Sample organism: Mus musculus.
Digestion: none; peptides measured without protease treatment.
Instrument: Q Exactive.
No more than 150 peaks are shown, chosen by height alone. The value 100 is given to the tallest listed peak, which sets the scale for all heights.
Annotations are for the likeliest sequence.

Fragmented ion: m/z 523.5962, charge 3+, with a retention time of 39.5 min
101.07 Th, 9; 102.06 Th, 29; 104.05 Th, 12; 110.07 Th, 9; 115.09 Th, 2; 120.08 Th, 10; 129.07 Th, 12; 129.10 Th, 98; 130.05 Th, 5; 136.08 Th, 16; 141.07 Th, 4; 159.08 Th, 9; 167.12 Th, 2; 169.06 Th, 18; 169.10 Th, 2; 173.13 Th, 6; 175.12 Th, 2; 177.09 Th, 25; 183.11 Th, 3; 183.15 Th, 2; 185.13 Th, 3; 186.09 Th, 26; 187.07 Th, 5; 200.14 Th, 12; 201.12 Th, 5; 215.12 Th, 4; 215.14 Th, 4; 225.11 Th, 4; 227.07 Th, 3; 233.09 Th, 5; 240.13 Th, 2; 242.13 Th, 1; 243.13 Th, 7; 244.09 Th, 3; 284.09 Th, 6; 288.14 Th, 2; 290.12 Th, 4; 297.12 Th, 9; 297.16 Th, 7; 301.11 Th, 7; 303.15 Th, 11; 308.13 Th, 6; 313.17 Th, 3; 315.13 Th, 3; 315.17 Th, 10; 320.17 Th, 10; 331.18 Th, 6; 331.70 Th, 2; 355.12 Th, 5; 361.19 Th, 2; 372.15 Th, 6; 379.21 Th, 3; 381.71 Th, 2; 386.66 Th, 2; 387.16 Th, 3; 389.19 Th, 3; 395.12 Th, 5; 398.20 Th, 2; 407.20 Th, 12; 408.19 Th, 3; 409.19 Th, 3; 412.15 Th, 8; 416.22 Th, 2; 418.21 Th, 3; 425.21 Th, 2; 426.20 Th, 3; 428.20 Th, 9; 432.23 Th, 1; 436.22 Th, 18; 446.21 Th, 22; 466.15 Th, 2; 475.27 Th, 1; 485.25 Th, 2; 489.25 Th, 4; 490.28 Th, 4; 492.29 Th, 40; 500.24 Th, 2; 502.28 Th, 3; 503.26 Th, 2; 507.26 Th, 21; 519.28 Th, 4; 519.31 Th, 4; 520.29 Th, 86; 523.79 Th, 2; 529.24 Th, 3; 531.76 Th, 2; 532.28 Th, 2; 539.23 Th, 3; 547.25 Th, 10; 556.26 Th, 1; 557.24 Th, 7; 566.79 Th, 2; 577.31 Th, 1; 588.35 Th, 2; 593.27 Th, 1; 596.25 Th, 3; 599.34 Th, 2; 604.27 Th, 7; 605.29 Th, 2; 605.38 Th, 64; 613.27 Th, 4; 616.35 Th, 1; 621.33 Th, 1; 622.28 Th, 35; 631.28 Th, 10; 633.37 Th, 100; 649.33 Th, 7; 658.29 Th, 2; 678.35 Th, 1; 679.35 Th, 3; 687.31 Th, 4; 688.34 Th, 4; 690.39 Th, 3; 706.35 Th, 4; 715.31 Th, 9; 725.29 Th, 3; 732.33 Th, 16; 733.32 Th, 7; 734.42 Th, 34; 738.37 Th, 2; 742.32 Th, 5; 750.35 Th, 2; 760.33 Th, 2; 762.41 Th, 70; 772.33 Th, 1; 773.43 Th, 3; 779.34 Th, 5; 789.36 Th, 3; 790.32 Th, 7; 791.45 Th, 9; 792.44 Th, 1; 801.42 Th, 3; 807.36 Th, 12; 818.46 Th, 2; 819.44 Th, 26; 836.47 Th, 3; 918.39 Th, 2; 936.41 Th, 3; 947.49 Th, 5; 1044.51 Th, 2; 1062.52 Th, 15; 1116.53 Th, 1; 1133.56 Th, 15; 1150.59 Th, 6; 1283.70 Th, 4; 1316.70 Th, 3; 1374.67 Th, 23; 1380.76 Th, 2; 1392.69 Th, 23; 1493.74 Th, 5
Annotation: 177.09 (y2) | 308.13 (y3) | 436.22 (y4) | 507.26 (y5) | 622.28 (y6) | 750.35 (y7) | 807.36 (y8) | 936.41 (y9) | 320.17 (b2) | 407.20 (b3) | 520.29 (b4) | 633.37 (b5) | 762.41 (b6) | 381.71 (b6 2+) | 819.44 (b7) | 947.49 (b8) | 1062.52 (b9) | 531.76 (b9 2+) | 1133.56 (b10) | 1392.69 (b12) | 1493.74 (b13) | 159.08 (y2-H2O) | 290.12 (y3-H2O) | 418.21 (y4-H2O) | 489.25 (y5-H2O) | 604.27 (y6-H2O) | 732.33 (y7-H2O) | 733.32 (y7-NH3) | 789.36 (y8-H2O) | 918.39 (y9-H2O) | 303.15 (b2-NH3) | 502.28 (b4-H2O) | 503.26 (b4-NH3) | 616.35 (b5-NH3) | 801.42 (b7-H2O) | 1044.51 (b9-H2O) | 1116.53 (b10-NH3) | 1374.67 (b12-H2O) | 688.34 (b12-NH3 2+) | 738.37 (b13-H2O 2+) | 379.21 (a3) | 492.29 (a4) | 605.38 (a5) | 734.42 (a6) | 169.06 (internal EG-H2O) | 173.13 (internal SL-CO) | 183.11 (internal SL-H2O) | 186.09 (internal GQ) | 187.07 (internal EG) | 200.14 (internal AK) | 201.12 (internal SL) | 215.14 (internal LE-CO) | 233.09 (internal MT) | 243.13 (internal LE) | 244.09 (internal QD) | 297.12 (internal EGQ-H2O) | 301.11 (internal GQD) | 315.13 (internal EGQ) | 315.17 (internal DAK) | 331.18 (internal AKM) | 361.19 (internal KMT) | 372.15 (internal GQDA) | 432.23 (internal AKMT) | 446.21 (internal DAKM) | 102.06 (immonium E) | 104.05 (immonium M) | 136.08 (immonium Y)
Best match: YRSLLEGQDAKMTG 0.99
Modified residues: none | Chemical formula: C66H109N19O23S | Intensity explained: 70% | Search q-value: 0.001 | Source protein: Keratin, type I cytoskeletal 13 (Krt13, P08730) | Position in protein: 397-410 | Precursor neutral mass: 1567.767 Da | Residues whose order the peaks leave open: Y1-R2